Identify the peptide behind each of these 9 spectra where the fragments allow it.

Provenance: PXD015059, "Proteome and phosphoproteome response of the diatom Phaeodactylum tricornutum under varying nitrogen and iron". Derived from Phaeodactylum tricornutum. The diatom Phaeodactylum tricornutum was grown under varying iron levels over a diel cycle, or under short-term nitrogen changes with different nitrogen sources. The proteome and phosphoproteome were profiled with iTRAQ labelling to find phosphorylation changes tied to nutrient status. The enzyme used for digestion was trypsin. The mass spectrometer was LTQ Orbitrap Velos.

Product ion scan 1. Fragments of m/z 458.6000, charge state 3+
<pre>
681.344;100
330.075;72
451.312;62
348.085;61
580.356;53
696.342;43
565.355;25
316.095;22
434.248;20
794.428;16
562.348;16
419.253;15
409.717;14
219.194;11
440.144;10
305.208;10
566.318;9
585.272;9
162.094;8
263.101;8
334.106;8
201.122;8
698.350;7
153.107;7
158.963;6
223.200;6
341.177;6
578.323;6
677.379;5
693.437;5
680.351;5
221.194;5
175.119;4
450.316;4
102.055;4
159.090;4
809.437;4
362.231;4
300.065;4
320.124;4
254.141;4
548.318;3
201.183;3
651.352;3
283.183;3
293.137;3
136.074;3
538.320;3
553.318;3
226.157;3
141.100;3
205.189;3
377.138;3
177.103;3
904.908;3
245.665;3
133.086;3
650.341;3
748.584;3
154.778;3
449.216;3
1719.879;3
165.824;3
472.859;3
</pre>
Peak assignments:
451.31	y1
580.36	y2
693.44	y3
362.23	b1
419.25	b2
566.32	b3
681.34	b4
794.43	b5
562.35	y2-H2O
538.32	a3
102.06	Imm-E
305.21	intact tag
Putative IDs:
1. (itraq8)-GGFDIEK(itraq8)	confident, 99%
Calculated monoisotopic mass: 1372.7812 Da; Backbone bonds with an ion: 6 of 6; Protein's organism: Phaeodactylum tricornutum; Observed mass: 1372.778 Da

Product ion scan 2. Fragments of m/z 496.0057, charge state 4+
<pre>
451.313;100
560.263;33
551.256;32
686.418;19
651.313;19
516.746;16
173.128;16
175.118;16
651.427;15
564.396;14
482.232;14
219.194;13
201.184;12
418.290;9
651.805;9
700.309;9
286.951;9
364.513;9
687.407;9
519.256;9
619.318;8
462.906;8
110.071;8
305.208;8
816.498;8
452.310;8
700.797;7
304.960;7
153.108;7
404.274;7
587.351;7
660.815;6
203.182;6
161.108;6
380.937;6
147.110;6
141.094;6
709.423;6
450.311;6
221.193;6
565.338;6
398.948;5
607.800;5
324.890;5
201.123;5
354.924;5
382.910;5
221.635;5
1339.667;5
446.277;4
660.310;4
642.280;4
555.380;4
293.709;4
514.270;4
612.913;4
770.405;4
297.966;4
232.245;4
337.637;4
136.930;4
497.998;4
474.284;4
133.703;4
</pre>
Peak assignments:
451.31	y1
564.40	y2
651.43	y3
354.92	y9 4+
418.29	b1
482.23	b5 2+
516.75	b6-H3PO4 2+
560.26	b7-H3PO4 2+
660.31	b9-H3PO4 2+
700.80	b9-NH3 2+
110.07	Imm-H
305.21	intact tag
660.82	b9-H3PO4 2+ isotope
Putative IDs:
1. (itraq8)-LM(ox)HM(ox)NS(ph)SLSLK(itraq8)	likely, 80%
2. (itraq8)-LM(ox)HM(ox)NSS(ph)LSLK(itraq8)	unlikely, 15%
The site of the modification is ambiguous.
Protein's organism: Phaeodactylum tricornutum; Observed mass: 1979.994 Da

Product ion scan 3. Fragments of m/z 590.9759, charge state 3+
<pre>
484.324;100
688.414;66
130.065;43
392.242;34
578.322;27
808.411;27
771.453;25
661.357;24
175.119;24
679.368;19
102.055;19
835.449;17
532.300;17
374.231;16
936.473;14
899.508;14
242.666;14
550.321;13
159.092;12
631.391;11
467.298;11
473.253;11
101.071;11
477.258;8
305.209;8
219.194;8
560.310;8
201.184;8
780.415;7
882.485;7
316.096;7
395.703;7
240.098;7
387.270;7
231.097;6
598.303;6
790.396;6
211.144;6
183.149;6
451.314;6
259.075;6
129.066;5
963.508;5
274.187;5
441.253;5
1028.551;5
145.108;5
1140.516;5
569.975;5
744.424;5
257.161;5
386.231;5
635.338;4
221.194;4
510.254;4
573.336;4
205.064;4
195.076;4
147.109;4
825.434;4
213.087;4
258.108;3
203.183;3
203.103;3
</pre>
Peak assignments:
175.12	y1
274.19	y2
387.27	y3
484.32	y4
242.67	y4 2+
631.39	y5
688.41	y6
835.45	y7
963.51	y8
392.24	b1
578.32	b2
679.37	b3
808.41	b4
936.47	b5
1140.52	b7
257.16	y2-NH3
467.30	y4-NH3
771.45	y7-CH4SO
899.51	y8-CH4SO
1028.55	y9-CH4SO
560.31	b2-H2O
661.36	b3-H2O
790.40	b4-H2O
780.42	a4
183.15	int PL-CO
203.10	int TE-CO
205.06	int M(ox)G
211.14	int PL
213.09	int TE-H2O
231.10	int TE
240.10	int EQ-H2O
258.11	int EQ
101.07	Imm-Q
102.06	Imm-E
159.09	Imm-W
Putative IDs:
1. (itraq8)-SWTEQM(ox)GFPLVR	confident, 99%
Calculated monoisotopic mass: 1769.9077 Da; Backbone bonds with an ion: 11 of 11; Protein's organism: Phaeodactylum tricornutum; Observed mass: 1769.906 Da

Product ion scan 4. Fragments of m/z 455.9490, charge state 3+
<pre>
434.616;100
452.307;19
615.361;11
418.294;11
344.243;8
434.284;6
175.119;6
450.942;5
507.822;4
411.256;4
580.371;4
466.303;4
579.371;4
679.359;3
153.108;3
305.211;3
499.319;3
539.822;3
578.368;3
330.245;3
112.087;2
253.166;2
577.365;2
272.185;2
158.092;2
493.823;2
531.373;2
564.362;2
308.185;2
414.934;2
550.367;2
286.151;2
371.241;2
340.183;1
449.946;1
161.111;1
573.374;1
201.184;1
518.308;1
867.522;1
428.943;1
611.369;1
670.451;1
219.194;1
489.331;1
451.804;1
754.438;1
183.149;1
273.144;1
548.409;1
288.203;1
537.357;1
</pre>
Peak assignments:
175.12	y1
288.20	y2
679.36	y5
340.18	y5 2+
418.29	b1
531.37	b2
344.24	b3 2+
466.30	b5 2+
539.82	b6 2+
158.09	y1-NH3
371.24	y3-CH4SO
518.31	y4-CH4SO
615.36	y5-CH4SO
308.19	y5-CH4SO 2+
670.45	b3-NH3
434.62	precursor-CH4SO 3+
449.95	precursor-H2O 3+
112.09	Imm-R-NH3
305.21	intact tag
Putative IDs:
1. (itraq8)-ILRPFM(ox)LR	probable, 90%
2. (itraq8)-LLRPFM(ox)LR	unlikely, 10%
Mass alone cannot separate the I and L versions.
Calculated monoisotopic mass: 1364.8269 Da; Backbone bonds with an ion: 6 of 7; Protein's organism: Phaeodactylum tricornutum; Observed mass: 1364.825 Da

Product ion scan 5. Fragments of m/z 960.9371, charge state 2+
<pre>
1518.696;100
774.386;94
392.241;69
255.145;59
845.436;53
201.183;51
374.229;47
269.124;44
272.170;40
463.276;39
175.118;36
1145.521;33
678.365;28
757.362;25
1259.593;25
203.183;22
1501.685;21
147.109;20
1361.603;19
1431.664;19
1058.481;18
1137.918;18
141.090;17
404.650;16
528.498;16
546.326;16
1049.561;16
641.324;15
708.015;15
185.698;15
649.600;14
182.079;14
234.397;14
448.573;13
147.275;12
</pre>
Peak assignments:
175.12	y1
272.17	y2
774.39	y7
845.44	y8
392.24	b1
463.28	b2
678.37	b4
255.15	y2-NH3
757.36	y7-NH3
1058.48	y11-H3PO4
1145.52	y12-H3PO4
1259.59	y13-H3PO4
1431.66	y15-H3PO4
546.33	b3-H2O
269.12	int PGN
Putative IDs:
1. (itraq8)-SATNSSGS(ph)APGNFSPR	possible, 45%
2. (itraq8)-SATNSS(ph)GSAPGNFSPR	unlikely, 30%
3. (itraq8)-SATNS(ph)SGSAPGNFSPR	unlikely, 20%
The site of the modification is ambiguous.
Protein's organism: Phaeodactylum tricornutum; Observed mass: 1919.860 Da

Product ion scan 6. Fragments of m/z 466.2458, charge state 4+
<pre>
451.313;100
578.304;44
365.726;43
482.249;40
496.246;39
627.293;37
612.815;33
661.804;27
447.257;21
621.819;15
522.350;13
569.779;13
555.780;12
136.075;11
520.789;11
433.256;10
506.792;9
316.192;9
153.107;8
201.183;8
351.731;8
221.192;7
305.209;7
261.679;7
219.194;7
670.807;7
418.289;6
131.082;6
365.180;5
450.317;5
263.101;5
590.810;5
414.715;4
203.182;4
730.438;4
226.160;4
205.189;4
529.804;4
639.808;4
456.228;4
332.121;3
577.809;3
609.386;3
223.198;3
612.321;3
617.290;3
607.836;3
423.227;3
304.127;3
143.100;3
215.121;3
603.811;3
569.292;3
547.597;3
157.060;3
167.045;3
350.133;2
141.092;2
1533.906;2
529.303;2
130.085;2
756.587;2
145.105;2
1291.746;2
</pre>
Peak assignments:
451.31	y1
226.16	y1 2+
522.35	y2
261.68	y2 2+
609.39	y3
365.18	b3 2+
414.72	b4 2+
496.25	b5 2+
569.78	b6 2+
627.29	b7 2+
670.81	b8 2+
316.19	b3-H3PO4 2+
730.44	b4-H3PO4
365.73	b4-H3PO4 2+
447.26	b5-H3PO4 2+
520.79	b6-H3PO4 2+
578.30	b7-H3PO4 2+
621.82	b8-H3PO4 2+
661.80	b8-H2O 2+
263.10	int FD
332.12	int FDS-H2O
350.13	int FDS
136.08	Imm-Y
305.21	intact tag
Putative IDs:
1. (itraq8)-RTS(ph)VYFDSAK(itraq8)	likely, 75%
2. (itraq8)-RT(ph)SVYFDSAK(itraq8)	unlikely, 25%
The site of the modification is ambiguous.
Protein's organism: Phaeodactylum tricornutum; Observed mass: 1860.954 Da

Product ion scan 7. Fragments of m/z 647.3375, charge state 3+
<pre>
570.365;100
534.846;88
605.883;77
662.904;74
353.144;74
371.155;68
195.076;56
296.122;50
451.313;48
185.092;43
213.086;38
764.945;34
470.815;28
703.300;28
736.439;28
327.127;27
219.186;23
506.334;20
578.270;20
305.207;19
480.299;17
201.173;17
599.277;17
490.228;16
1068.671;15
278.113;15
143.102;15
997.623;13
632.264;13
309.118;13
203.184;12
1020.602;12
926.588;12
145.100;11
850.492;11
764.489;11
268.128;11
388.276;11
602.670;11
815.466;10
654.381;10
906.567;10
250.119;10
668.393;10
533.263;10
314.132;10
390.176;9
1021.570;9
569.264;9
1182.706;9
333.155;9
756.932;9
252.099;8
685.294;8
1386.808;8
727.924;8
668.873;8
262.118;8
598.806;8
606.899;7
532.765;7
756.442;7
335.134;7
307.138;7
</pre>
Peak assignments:
451.31	y1
470.82	y3 2+
506.33	y4 2+
534.85	y5 2+
570.37	y6 2+
605.88	y7 2+
662.90	y8 2+
736.44	y9 2+
764.95	y10 2+
815.47	y11 2+
727.92	y9-NH3 2+
756.44	y10-NH3 2+
213.09	b2-H3PO4
314.13	b3-H3PO4
371.16	b4-H3PO4
632.26	b6-H3PO4
703.30	b7-H3PO4
305.21	intact tag
Putative IDs:
1. (ac)-S(ph)TTGFNAAGAGK(itraq8)K(itraq8)	likely, 80%
2. (ac)-ST(ph)TGFNAAGAGK(itraq8)K(itraq8)	unlikely, 15%
The site of the modification is ambiguous.
Protein's organism: Phaeodactylum tricornutum; Observed mass: 1938.991 Da

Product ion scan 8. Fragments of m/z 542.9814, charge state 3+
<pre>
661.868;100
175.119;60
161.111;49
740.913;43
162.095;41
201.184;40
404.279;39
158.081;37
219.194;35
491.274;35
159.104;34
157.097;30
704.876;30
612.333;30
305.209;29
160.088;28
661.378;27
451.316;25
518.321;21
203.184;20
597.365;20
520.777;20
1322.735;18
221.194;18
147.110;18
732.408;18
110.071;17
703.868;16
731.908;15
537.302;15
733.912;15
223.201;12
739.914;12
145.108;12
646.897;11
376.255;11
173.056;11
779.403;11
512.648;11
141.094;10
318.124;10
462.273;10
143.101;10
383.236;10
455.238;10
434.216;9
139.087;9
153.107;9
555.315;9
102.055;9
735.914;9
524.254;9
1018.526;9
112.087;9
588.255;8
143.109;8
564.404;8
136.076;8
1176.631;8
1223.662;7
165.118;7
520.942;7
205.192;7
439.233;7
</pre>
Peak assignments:
175.12	y1
434.22	y3
462.27	y5 2+
555.32	y6 2+
1223.66	y7
612.33	y7 2+
404.28	b1
518.32	b2
597.37	b5 2+
646.90	b6 2+
318.12	y2-NH3
537.30	precursor-NH3 3+
112.09	Imm-R-NH3
Putative IDs:
1. (itraq8)-VNWGK(itraq8)VC(cam)R	confident, 99%
Calculated monoisotopic mass: 1625.9285 Da; Backbone bonds with an ion: 6 of 7; Protein's organism: Phaeodactylum tricornutum; Observed mass: 1625.922 Da

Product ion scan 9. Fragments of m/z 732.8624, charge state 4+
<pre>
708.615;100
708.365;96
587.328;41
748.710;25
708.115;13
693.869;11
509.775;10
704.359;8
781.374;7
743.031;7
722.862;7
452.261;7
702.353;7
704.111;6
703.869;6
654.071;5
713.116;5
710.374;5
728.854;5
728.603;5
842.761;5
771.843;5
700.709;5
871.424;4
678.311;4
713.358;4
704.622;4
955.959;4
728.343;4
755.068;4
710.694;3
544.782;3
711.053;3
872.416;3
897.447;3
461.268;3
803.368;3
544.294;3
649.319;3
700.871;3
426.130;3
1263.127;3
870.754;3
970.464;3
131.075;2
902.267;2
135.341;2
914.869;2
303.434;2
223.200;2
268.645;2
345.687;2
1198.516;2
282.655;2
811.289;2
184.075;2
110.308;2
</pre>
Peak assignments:
587.33	y5
702.35	y6
693.87	y9 2+
452.26	b5 2+
509.78	b6 2+
771.84	b10 2+
743.03	b13 3+
781.37	b14 3+
722.86	b10-H3PO4 2+
708.37	precursor-H3PO4 4+
728.60	precursor-NH3 4+
708.62	precursor-H3PO4 4+ isotope
728.85	precursor-NH3 4+ isotope
Putative IDs:
1. (itraq8)-VLDRDDS(ph)ELDK(itraq8)HDDPFAPR	probable, 90%
Calculated monoisotopic mass: 2927.4276 Da; Backbone bonds with an ion: 5 of 18; Protein's organism: Phaeodactylum tricornutum; Observed mass: 2927.420 Da